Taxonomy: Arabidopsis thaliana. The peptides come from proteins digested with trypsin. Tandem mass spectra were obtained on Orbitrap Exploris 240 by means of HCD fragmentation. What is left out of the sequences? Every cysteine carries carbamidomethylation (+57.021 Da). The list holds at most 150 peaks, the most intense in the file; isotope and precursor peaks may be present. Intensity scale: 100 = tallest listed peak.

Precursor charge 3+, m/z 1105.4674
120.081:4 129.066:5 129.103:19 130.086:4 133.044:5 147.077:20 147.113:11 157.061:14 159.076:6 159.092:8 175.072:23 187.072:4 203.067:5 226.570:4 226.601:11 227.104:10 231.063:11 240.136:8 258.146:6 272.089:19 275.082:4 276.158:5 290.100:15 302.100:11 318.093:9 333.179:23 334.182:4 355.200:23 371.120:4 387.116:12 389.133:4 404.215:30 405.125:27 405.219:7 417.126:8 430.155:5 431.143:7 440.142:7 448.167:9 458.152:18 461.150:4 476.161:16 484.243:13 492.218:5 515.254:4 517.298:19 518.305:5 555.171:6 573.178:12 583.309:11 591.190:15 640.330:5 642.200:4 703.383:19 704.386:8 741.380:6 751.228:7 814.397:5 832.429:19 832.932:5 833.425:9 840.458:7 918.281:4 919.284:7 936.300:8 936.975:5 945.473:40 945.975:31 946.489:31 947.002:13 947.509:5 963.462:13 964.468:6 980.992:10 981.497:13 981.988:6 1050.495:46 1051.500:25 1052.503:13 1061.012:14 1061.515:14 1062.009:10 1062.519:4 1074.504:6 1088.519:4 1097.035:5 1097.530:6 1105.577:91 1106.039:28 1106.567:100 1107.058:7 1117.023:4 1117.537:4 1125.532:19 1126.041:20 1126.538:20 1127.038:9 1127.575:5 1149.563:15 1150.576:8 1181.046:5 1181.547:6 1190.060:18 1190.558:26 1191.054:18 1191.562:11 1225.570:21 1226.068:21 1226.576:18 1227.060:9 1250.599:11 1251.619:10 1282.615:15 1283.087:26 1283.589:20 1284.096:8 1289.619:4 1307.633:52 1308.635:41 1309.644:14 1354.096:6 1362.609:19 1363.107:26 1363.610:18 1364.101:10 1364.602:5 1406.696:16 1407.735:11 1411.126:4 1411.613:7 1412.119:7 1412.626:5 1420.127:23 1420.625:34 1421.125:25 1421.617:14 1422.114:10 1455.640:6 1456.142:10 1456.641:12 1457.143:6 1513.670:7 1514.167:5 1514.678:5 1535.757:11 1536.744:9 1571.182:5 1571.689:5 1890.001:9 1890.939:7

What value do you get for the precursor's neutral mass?
Result 3313.380 Da; calc: (m/z − 1.00728) × 3.

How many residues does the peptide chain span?
30 amino acid residues.

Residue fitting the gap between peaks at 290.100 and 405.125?
With a residue mass of 115.027, aspartate (D) matches the gap of 115.025.

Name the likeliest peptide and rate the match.
SSDDADCNAEECAPEKEVGTVSMEWLAGEK 0.99

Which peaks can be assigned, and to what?
* 129.066 = internal AG
* 129.103 = y1-H2O
* 130.086 = y1-NH3
* 133.044 = imm. C(cam)
* 147.077 = a2
* 147.113 = y1
* 157.061 = b2-H2O
* 159.076 = internal GT
* 159.092 = imm. W
* 175.072 = b2
* 187.072 = internal DA
* 203.067 = internal SD
* 227.104 = internal PE
* 231.063 = internal DD
* 258.146 = y2-H2O
* 272.089 = b3-H2O
* 275.082 = internal CN
* 276.158 = y2
* 290.100 = b3
* 302.100 = internal DDA
* 318.093 = internal SDD
* 333.179 = y3
* 334.182 = y3 13C
* 355.200 = internal PEK
* 387.116 = b4-H2O
* 389.133 = internal SDDA
* 404.215 = y4
* 405.125 = b4
* 405.219 = y4 13C
* 417.126 = internal DDAD
* 448.167 = a5
* 458.152 = b5-H2O
* 461.150 = internal ADCN
* 476.161 = b5
* 484.243 = internal PEKE
* 517.298 = y5
* 518.305 = y5 13C
* 573.178 = b6-H2O
* 583.309 = internal PEKEV
* 591.190 = b6
* 640.330 = internal PEKEVG
* 703.383 = y6
* 704.386 = y6 13C
* 751.228 = b7
* 814.397 = y7-H2O
* 832.429 = y7
* 833.425 = y7 13C
* 918.281 = b9-H2O
* 919.284 = b9-NH3
* 936.300 = b9
* 936.975 = y17-NH3(2+)
* 945.473 = y17(2+)
* 945.975 = y17(2+) 13C
* 963.462 = y8
* 964.468 = y8 13C
* 980.992 = y18(2+)
* 981.497 = y18(2+) 13C
* 1050.495 = y9
* 1051.500 = y9 13C
* 1052.503 = y9 13C2
* 1061.012 = y19(2+)
* 1061.515 = y19(2+) 13C
* 1062.009 = y19(2+) 13C2
* 1062.519 = y19(2+) 13C3
* 1125.532 = y20(2+)
* 1126.041 = y20(2+) 13C
* 1126.538 = y20(2+) 13C2
* 1127.038 = y20(2+) 13C3
* 1149.563 = y10
* 1150.576 = y10 13C
* 1181.046 = y21-H2O(2+)
* 1181.547 = y21-H2O(2+) 13C
* 1190.060 = y21(2+)
* 1190.558 = y21(2+) 13C
* 1191.054 = y21(2+) 13C2
* 1191.562 = y21(2+) 13C3
* 1225.570 = y22(2+)
* 1226.068 = y22(2+) 13C
* 1226.576 = y22(2+) 13C2
* 1250.599 = y11
* 1282.615 = y23(2+)
* 1289.619 = y12-H2O
* 1307.633 = y12
* 1308.635 = y12 13C
* 1309.644 = y12 13C2
* 1354.096 = y24-NH3(2+)
* 1362.609 = y24(2+)
* 1363.107 = y24(2+) 13C
* 1363.610 = y24(2+) 13C2
* 1364.101 = y24(2+) 13C3
* 1406.696 = y13
* 1411.126 = y25-H2O(2+)
* 1420.127 = y25(2+)
* 1420.625 = y25(2+) 13C
* 1421.125 = y25(2+) 13C2
* 1421.617 = y25(2+) 13C3
* 1455.640 = y26(2+)
* 1456.142 = y26(2+) 13C
* 1456.641 = y26(2+) 13C2
* 1457.143 = y26(2+) 13C3
* 1535.757 = y14

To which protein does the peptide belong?
Protein MAINTENANCE OF PSII UNDER HIGH LIGHT 1 (MPH1, Q9FL44), residues 40 to 69 (other genes whose proteins hold it: 2).

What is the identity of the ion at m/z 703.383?
You are looking at y6 at m/z 703.383, which corresponds to the last 6 residues (WLAGEK), charge 1+.